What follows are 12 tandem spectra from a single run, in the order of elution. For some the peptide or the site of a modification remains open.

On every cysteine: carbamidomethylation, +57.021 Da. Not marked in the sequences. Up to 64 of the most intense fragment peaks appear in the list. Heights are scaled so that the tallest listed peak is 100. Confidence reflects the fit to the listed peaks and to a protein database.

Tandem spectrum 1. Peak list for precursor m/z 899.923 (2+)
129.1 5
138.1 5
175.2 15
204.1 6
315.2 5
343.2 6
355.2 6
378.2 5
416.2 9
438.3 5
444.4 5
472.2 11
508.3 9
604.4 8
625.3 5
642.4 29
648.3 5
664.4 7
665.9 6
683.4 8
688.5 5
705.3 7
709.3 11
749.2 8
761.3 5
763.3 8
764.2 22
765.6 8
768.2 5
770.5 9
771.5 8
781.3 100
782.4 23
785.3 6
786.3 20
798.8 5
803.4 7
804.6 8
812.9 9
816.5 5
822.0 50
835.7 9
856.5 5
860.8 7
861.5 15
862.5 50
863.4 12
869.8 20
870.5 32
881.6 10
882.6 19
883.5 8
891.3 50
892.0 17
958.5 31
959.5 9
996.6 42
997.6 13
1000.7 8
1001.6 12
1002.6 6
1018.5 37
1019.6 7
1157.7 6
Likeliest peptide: RGEEGHDPKEPEQLR and a sodium ion in place of a proton (+21.982 Da), position not fixed by the fragments
Confidence in the match: 0.90
Protein's organism: Homo sapiens
Matched peaks:
- a1, 129.1
- y1, 175.2
- a3, 315.2
- b3, 343.2
- y3, 416.2
- a4, 444.4
- b4, 472.2
- y5-17, 625.3
- y5, 642.4
- b6-18, 648.3
- y11(2+), 664.4
- b7-18, 763.3
- b7-17, 764.2
- b7, 781.3
- b7+i, 782.4
- b14(2+) or y14-18(2+), 812.9
- y14(2+), 822.0
- parent-18(2+), 891.3
- y8, 1018.5
- y8+i, 1019.6

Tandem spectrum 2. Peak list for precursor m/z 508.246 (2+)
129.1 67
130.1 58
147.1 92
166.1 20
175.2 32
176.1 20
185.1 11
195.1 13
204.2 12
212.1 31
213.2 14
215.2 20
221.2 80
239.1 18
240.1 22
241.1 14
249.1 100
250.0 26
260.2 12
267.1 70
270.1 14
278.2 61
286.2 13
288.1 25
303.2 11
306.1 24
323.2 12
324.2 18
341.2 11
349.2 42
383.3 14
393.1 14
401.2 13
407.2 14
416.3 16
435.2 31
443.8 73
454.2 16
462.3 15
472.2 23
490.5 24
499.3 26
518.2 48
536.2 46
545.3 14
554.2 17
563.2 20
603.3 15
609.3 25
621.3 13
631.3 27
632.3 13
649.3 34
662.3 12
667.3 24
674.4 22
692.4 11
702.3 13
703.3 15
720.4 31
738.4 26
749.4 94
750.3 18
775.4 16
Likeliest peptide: EHGETLAMK
Confidence in the match: 0.99
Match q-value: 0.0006
Matched peaks:
- y1-18, 129.1
- y1, 147.1
- a2, 239.1
- b2-18, 249.1
- y2-18, 260.2
- b2, 267.1
- y2, 278.2
- b3-18, 306.1
- b3, 324.2
- y3, 349.2
- b4-18 or b8(2+), 435.2
- y8(2+), 443.8
- y4, 462.3
- parent-18(2+), 499.3
- b5-18, 536.2
- y5-18, 545.3
- b5, 554.2
- y5, 563.2
- b6-18, 649.3
- b6, 667.3
- y6-18, 674.4
- y6, 692.4
- b7-18, 720.4
- b7, 738.4
- y7, 749.4
- y7+i, 750.3

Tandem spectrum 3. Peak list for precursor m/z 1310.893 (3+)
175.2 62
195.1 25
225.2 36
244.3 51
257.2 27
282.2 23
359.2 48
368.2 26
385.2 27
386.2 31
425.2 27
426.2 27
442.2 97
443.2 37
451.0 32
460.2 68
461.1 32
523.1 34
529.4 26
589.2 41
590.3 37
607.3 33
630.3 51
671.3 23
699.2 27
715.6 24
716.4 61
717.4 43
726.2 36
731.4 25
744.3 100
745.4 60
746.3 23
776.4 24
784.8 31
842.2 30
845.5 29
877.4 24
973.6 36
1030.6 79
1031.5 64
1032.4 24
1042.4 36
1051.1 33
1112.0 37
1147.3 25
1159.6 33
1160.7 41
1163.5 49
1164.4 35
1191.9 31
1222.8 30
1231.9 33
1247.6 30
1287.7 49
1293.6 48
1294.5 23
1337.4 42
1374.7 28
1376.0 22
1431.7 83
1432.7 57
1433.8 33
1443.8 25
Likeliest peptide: DQDTFHPSGGSHTTHGSESDGHSHGSQEGGANTTSGPIR selected as M+1
Confidence in the match: 0.99
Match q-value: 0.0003
Protein's organism: Homo sapiens
Matched peaks:
- y1, 175.2
- b2, 244.3
- b3, 359.2
- y3-17, 368.2
- y3, 385.2
- y4 or b4-18, 442.2
- b4, 460.2
- y5, 529.4
- b5, 607.3
- y6, 630.3
- y7, 731.4
- b6, 744.3
- b6+i, 745.4
- y8, 845.5
- y10, 973.6
- y11, 1030.6
- y11+i, 1031.5
- b10, 1042.4
- y12, 1159.6
- y24(2+) or b35(3+), 1163.5
- y25-18(2+), 1222.8
- y25(2+), 1231.9
- y13, 1287.7
- y14, 1374.7
- y15, 1431.7
- y15+i, 1432.7

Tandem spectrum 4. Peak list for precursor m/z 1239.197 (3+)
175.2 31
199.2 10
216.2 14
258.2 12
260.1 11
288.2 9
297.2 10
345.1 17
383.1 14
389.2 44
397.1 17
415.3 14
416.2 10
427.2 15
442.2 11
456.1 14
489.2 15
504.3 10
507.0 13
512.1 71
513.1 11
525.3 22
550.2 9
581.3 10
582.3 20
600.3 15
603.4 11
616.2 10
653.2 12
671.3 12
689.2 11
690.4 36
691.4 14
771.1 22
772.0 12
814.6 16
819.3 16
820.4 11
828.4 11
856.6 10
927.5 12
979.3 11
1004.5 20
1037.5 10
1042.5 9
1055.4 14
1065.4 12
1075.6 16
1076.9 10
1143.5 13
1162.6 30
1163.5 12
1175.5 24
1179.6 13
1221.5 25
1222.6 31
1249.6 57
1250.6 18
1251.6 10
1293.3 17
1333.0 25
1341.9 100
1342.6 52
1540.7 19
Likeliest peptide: EASDGTGASQEPPTTDSQEAQSPGHSSAGQEGEDTLR selected as M+1
Confidence in the match: 0.90
Protein's organism: Homo sapiens
Matched peaks:
- y1, 175.2
- a3, 260.1
- y2 or b3, 288.2
- y3, 389.2
- b5-18, 442.2
- y4, 504.3
- b7-18, 600.3
- b8-18, 671.3
- b8, 689.2
- y6, 690.4
- y6+i, 691.4
- y15(2+), 771.1
- y16(2+), 814.6
- y7, 819.3
- y9, 1004.5
- y20(2+), 1042.5
- y10, 1075.6
- y22(2+) or y34(3+), 1143.5
- y11, 1162.6
- y11+i, 1163.5
- y12, 1249.6
- y12+i, 1250.6
- y25(2+), 1293.3
- y26(2+), 1341.9
- y15, 1540.7

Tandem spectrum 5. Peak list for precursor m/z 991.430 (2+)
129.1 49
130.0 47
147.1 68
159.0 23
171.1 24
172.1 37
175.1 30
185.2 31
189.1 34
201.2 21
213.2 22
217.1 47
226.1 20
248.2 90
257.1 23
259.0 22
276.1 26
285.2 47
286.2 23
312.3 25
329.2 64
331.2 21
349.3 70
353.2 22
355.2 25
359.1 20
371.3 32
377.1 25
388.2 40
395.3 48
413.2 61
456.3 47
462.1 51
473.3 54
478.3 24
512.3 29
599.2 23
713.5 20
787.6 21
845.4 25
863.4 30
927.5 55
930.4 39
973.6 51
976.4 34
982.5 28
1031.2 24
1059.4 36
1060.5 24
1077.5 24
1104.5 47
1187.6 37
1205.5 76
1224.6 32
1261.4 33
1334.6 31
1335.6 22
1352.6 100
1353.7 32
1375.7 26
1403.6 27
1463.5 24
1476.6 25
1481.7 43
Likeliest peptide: none found

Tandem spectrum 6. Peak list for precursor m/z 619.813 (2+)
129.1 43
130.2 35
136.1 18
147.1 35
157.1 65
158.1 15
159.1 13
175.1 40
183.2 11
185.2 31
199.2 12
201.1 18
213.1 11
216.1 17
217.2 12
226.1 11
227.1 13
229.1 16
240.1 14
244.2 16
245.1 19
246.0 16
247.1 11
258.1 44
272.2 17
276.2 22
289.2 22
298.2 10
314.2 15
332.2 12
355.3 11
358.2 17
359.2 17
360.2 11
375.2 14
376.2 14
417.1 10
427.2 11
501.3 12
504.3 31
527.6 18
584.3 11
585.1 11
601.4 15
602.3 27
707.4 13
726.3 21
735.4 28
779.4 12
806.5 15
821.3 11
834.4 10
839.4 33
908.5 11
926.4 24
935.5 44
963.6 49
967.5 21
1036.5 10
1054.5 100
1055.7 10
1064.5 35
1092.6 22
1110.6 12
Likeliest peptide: ALSQLAEVEEK, carrying a sodium ion in place of a proton (+21.982 Da) at an undetermined site
Confidence in the match: 0.90
Matched peaks:
- y1-18, 129.1
- y1, 147.1
- a2, 157.1
- b2, 185.2
- a3, 244.2
- y2-18, 258.1
- b3, 272.2
- y2, 276.2
- y4, 504.3
- b6 or y10(2+), 584.3
- a7, 707.4
- y6, 726.3
- b7, 735.4
- y7-18, 821.3
- b8, 834.4
- y7, 839.4
- b9, 963.6
- y8, 967.5
- y9-18, 1036.5
- y9, 1054.5
- b10, 1092.6

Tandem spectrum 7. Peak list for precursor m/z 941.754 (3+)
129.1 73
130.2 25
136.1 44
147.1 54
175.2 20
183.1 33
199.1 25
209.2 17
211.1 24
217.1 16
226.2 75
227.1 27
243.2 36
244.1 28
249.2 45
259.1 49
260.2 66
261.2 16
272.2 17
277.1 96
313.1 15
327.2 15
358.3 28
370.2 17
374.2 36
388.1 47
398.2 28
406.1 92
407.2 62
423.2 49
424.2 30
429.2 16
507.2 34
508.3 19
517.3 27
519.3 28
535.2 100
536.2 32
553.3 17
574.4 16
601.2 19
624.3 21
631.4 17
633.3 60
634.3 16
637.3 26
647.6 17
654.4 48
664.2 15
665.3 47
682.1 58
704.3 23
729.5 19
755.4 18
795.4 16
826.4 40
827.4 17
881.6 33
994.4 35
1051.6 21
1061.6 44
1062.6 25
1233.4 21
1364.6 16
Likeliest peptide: DTNKDEEECNEPKGDPEMAPIYLK selected as M+1
Confidence in the match: 0.99
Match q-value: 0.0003
Protein's organism: Homo sapiens
Matched peaks:
- y1-18, 129.1
- immonium Y, 136.1
- y1, 147.1
- b2-18, 199.1
- b2, 217.1
- y2, 260.2
- b3-18, 313.1
- y3, 423.2
- y4-17, 519.3
- y5, 633.3
- y5+i, 634.3
- y17(3+), 664.2
- y6, 704.3
- b13(2+), 795.4
- b15(2+), 881.6
- b17(2+), 994.4
- y18-18(2+) or b18-17(2+), 1051.6
- y9, 1061.6
- y9+i, 1062.6
- y11, 1233.4
- b11, 1364.6

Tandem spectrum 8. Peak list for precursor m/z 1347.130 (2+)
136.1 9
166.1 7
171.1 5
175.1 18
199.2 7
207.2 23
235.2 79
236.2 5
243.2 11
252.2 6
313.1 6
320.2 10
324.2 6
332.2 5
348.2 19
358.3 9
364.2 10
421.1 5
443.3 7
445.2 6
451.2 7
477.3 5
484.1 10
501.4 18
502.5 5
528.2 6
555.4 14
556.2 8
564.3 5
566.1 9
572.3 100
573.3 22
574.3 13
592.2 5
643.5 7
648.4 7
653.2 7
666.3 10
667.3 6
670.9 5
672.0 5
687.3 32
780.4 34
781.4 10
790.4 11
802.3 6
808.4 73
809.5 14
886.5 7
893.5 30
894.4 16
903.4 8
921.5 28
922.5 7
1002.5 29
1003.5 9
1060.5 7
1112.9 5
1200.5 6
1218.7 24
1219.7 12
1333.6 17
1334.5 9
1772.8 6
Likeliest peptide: IEDSEPHIPLIDDTDAEDDAPTKR selected as M+1
Confidence in the match: 0.99
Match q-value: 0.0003
Protein's organism: Homo sapiens
Matched peaks:
- y1, 175.1
- b2, 243.2
- b3, 358.3
- b4, 445.2
- y4, 501.4
- y4+i, 502.5
- y5-17, 555.4
- y5, 572.3
- y5+i, 573.3
- a6, 643.5
- b6-18, 653.2
- y6, 687.3
- a7, 780.4
- b7-18, 790.4
- y7, 802.3
- b7, 808.4
- b7+i, 809.5
- y16(2+), 886.5
- a8, 893.5
- b8-18, 903.4
- b8, 921.5
- b8+i, 922.5
- y9, 1002.5
- y9+i, 1003.5
- y11-18, 1200.5
- y11, 1218.7
- y11+i, 1219.7
- y12, 1333.6
- y12+i, 1334.5

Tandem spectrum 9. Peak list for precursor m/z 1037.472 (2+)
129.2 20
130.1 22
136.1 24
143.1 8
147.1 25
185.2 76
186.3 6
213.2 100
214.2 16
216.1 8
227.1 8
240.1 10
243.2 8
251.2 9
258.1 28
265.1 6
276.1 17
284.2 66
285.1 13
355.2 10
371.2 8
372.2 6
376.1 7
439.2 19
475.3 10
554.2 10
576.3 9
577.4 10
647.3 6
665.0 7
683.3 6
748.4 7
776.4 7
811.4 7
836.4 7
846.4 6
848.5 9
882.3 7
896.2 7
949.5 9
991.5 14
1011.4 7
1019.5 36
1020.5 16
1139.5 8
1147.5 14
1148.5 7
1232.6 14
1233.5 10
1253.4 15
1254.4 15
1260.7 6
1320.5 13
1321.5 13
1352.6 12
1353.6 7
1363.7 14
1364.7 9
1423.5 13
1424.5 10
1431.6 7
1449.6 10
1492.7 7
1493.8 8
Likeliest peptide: VLAVNQENEQLMEDYEK + a sodium ion in place of a proton (+21.982 Da) (site open)
Confidence in the match: 0.90
Protein's organism: Homo sapiens
Matched peaks:
- y1-18, 129.2
- y1-17, 130.1
- immonium Y, 136.1
- y1, 147.1
- a2, 185.2
- b2, 213.2
- y2-18, 258.1
- y2, 276.1
- b3, 284.2
- y3, 439.2
- y4, 554.2
- y5, 683.3
- y13(2+), 846.4
- a9, 991.5
- b9, 1019.5
- b9+i, 1020.5
- b10, 1147.5
- b10+i, 1148.5
- a11, 1232.6
- b11, 1260.7
- y10, 1320.5
- y10+i, 1321.5
- a12, 1363.7
- y11-18, 1431.6
- y11, 1449.6
- a13, 1492.7

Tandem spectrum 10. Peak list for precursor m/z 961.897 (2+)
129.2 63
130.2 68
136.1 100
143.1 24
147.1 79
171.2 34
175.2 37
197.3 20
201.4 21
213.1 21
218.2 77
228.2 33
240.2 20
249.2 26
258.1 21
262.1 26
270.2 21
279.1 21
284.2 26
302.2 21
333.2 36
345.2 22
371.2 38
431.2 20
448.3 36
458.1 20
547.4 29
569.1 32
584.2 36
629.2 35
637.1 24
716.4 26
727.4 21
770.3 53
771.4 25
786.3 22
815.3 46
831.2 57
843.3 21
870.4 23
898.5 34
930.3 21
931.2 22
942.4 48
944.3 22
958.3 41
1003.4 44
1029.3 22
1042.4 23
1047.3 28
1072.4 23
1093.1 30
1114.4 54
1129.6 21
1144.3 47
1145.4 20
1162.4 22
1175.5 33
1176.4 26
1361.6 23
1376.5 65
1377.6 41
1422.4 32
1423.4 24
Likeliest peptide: LGIYDADGDGDFDVDDAK plus a sodium ion in place of a proton (+21.982 Da), site not determined
Confidence in the match: 0.90
Protein's organism: Homo sapiens
Matched peaks:
- y1-18, 129.2
- immonium Y, 136.1
- a2, 143.1
- y1, 147.1
- b2, 171.2
- y2, 218.2
- b3, 284.2
- y3, 333.2
- y4-17, 431.2
- y4, 448.3
- y5, 547.4
- y7, 831.2
- y9, 1003.4
- y11, 1175.5
- y11+i, 1176.4
- y13, 1361.6
- b13, 1376.5
- b13+i, 1377.6

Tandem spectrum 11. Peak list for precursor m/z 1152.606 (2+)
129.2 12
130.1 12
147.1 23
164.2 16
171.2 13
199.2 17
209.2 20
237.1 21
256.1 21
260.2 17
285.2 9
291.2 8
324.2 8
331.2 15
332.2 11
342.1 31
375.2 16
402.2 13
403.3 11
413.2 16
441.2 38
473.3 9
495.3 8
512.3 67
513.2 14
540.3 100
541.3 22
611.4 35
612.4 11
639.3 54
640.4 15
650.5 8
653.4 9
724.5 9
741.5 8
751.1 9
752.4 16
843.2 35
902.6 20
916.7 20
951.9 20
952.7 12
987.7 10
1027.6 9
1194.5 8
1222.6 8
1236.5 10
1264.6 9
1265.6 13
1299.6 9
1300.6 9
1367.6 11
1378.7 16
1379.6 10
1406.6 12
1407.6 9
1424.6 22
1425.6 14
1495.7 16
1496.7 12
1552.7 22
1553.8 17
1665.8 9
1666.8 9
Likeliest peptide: VVGFHVLGPNAGEVTQGFAAALK plus a sodium ion in place of a proton (+21.982 Da), site not determined
Confidence in the match: 0.90
Protein's organism: Homo sapiens
Matched peaks:
- y1, 147.1
- a2, 171.2
- b2, 199.2
- b3, 256.1
- y2, 260.2
- y3, 331.2
- a4, 375.2
- y4, 402.2
- y5, 473.3
- a5, 512.3
- b5, 540.3
- b5+i, 541.3
- a6, 611.4
- b6, 639.3
- b6+i, 640.4
- b13(2+), 650.5
- b7, 752.4
- b17(2+), 843.2
- b13, 1299.6
- y15, 1495.7
- y15+i, 1496.7
- y16, 1552.7
- y16+i, 1553.8
- y17, 1665.8

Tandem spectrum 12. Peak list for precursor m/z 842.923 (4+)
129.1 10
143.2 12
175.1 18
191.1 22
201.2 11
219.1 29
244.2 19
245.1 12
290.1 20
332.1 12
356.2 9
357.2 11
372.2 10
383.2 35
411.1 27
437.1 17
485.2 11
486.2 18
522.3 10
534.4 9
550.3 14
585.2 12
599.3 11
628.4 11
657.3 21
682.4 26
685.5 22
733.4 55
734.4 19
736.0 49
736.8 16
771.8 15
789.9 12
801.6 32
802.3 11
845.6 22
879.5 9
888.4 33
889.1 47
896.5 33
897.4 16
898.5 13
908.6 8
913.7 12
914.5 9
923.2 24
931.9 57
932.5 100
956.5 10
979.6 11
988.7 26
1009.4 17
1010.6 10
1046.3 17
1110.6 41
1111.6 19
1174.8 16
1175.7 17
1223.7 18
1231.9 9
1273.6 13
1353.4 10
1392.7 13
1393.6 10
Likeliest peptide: AFAM[+15.9949]IIDKLEEDISSSMTNSTAASRPPVTLR selected as M+1
Confidence in the match: 0.75
Next best: AFAM[+15.9949]IIDKLEEDISSSMTN[+0.9840]STAASRPPVTLR (confidence 0.05)
The extra dalton could be deamidation or an isotope peak.
Matched peaks (best match):
- y1, 175.1
- a2, 191.1
- b2-18, 201.2
- b2, 219.1
- b3, 290.1
- y3-17, 372.2
- b4, 437.1
- y10(2+), 534.4
- b5, 550.3
- y5 or y11(2+), 585.2
- y12(2+), 628.4
- y6, 682.4
- y13(2+), 685.5
- y14(2+), 736.0
- y15(2+), 801.6
- y17-18(2+), 879.5
- y17(2+), 888.4
- b25(3+), 896.5
- y8-17, 908.6
- y18(2+), 931.9
- y9-17 or y19-18(2+), 979.6
- y19(2+), 988.7
- y20(2+), 1046.3
- y21(2+), 1110.6
- y23(2+), 1231.9
- y25(2+), 1353.4
- b12, 1392.7
- b12+i, 1393.6

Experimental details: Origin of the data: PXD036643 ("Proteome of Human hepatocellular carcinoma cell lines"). Material from Homo sapiens was analysed. Proteomic profiling of nine commonly used hepatocellular carcinoma cell lines, with each cell line's digest fractionated by high-pH reversed-phase chromatography into six fractions and analysed by data-dependent LC-MS/MS. The aim is a proteome overview of the cell lines and a spectral library for DIA quantification. The runs here are the six fractions of one replicate of the HCCLM3 cell line. Recorded for this sample: run type: fraction series; strain: HCCLM3; material: cultured cells; health: hepatocellular carcinoma; medium: DMEM with 10% fetal bovine serum; extract: whole-cell lysate tryptic peptides, high-pH reversed-phase fractionated; fraction: 1. Digestion protease: trypsin. These are HCD spectra acquired on Q Exactive HF. Fragments were measured at unit resolution, so match them within 0.5 m/z.